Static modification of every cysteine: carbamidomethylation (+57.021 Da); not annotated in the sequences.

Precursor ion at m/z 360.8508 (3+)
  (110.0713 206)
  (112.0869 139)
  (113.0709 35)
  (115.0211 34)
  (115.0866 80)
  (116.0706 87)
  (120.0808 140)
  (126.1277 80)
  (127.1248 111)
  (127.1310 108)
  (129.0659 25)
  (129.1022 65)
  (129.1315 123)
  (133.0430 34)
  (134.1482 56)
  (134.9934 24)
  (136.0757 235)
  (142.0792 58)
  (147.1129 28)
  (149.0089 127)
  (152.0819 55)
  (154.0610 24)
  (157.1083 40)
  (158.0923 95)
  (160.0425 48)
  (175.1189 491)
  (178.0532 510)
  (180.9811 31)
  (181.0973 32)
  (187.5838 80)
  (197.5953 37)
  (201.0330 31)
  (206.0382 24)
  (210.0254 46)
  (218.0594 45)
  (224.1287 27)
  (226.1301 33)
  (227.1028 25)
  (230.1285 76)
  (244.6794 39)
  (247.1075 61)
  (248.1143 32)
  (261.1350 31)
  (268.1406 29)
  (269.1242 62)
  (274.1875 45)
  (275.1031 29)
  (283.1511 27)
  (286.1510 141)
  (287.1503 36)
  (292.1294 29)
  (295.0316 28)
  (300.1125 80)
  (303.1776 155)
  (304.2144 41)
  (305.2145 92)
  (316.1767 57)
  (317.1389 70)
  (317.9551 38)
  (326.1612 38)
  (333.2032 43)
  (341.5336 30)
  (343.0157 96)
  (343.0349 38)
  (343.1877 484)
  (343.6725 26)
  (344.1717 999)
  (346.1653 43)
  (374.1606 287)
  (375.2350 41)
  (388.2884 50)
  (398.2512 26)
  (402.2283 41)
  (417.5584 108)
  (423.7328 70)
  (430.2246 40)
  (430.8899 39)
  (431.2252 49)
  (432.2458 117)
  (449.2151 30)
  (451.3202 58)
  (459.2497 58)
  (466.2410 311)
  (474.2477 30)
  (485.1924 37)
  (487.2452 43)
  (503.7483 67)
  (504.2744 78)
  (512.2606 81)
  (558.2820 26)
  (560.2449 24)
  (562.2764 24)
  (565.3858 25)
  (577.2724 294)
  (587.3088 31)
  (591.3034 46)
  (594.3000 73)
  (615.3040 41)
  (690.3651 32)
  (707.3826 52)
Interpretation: GCRLQYQR
Match probability: 0.99
PTMs: only the fixed ones
Chemical formula: C44H73N17O13S
Precursor mass error: +1.0 ppm
Cleavages seen: 7 of 7
Source protein: Transmembrane protein 132A (Tmem132a, Q922P8)
Precursor neutral mass: 1079.531 Da
Order not fixed by the main ion series: none
Matched peaks: 175.1189 y1, 466.2410 y3, 577.2724 y4-NH3, 374.1606 b3, 136.0757 imm Y, 303.1776 y2, 286.1510 y2-NH3, 112.0869 imm R-NH3, 432.2458 y6^2, 158.0923 y1-NH3, 512.2606 y7^2, 187.5838 b3^2, 594.3000 y4, 423.7328 y6-NH3^2, 503.7483 y7-NH3^2, 459.2497 a4, 707.3826 y5, 218.0594 b2, 487.2452 b4, 346.1653 a3, 615.3040 b5, 157.1083 y1-H2O, 430.2246 int. CRL, 133.0430 imm C(cam), 587.3088 a5, 449.2151 y3-NH3, 398.2512 int. RLQ, 558.2820 int. CRLQ

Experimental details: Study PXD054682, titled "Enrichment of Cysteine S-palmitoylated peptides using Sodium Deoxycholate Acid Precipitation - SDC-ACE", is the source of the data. The study covers Acyrthosiphon pisum and Mus musculus. Recorded for this sample: material: tissue membrane protein fraction (pooled TMT mix of six tissues); tmt channels: kidney, heart, brain, liver, brown adipose tissue, white adipose tissue (2 replicates each), tissue mixture; extract: SDC-ACE enriched de-palmitoylated peptides; method: TMTpro labelling, high pH RP fractionation, Orbitrap Exploris 480, HCD; fraction: high pH fraction 03. Digestion protease: trypsin. Fragmentation mode: HCD.